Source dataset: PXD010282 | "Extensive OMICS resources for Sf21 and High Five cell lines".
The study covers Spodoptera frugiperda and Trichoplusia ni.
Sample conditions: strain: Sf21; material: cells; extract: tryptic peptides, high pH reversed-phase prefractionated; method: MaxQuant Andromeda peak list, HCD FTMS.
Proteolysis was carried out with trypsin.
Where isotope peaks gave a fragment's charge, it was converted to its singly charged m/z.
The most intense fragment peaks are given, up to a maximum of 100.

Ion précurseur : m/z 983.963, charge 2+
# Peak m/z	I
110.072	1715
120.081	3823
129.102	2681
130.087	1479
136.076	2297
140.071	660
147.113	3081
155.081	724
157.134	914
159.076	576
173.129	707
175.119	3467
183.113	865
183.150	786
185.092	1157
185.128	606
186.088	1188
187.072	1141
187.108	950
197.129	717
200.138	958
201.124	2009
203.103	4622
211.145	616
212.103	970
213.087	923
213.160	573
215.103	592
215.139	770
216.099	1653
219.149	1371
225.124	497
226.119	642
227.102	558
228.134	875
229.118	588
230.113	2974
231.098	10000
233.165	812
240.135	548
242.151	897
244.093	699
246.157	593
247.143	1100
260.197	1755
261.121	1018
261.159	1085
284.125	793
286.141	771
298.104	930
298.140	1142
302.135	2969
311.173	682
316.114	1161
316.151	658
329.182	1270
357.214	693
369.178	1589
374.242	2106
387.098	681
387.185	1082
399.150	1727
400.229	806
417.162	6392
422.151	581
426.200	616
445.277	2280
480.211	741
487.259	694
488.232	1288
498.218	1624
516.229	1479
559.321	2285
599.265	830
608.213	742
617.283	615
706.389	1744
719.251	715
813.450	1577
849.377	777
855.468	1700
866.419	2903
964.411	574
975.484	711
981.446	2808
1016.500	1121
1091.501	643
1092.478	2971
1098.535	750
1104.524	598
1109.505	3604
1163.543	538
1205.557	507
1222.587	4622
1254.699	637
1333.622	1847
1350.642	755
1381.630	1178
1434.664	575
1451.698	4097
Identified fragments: imm(F) (120.081), y1-18 (129.102), y1-17 (130.087), y1 (147.113), int. AD-28 (159.076), int. VT-28 (173.129), int. VT-18 (183.113), int. NA (186.088), int. AD (187.072), int. DV-28 (187.108), int. NL-28 (200.138), int. VT (201.124), a2 (203.103), int. TQ-18 (212.103), b2-18 (213.087), int. DV (215.103), int. QD-28 (216.099), int. NL (228.134), int. TQ (230.113), b2 (231.098), int. QL (242.151), int. QD (244.093), y2 (260.197), b3-18 (284.125), int. ADV (286.141), int. EAD-18 (298.104), int. DVT-18 (298.140), b3 (302.135), int. VTQ-18 (311.173), int. EAD (316.114), int. DVT (316.151), int. VTQ (329.182), y3-17 (357.214), y3 (374.242), int. ADVT (387.185), b4-18 (399.150), b4 (417.162), int. C(cam)FN (422.151), y4 (445.277), a5 (488.232), b5-18 (498.218), b5 (516.229), y5 (559.321), b6-18 (599.265), b6 (617.283), y6 (706.389), y7 (866.419), y8-17 (964.411), y8 (981.446), y9-18 (1091.501), y9-17 (1092.478), y9 (1109.505), y10-17 (1205.557), y10 (1222.587), y11-17 (1333.622), y11 (1350.642), y12-17 (1434.664), y12 (1451.698)
Match: TEADVTQLQDC(cam)FNANLK, very strong
Modifications: carbamidomethylation on C11; Calculated monoisotopic mass: 1965.9102 Da; Explained intensity: 73%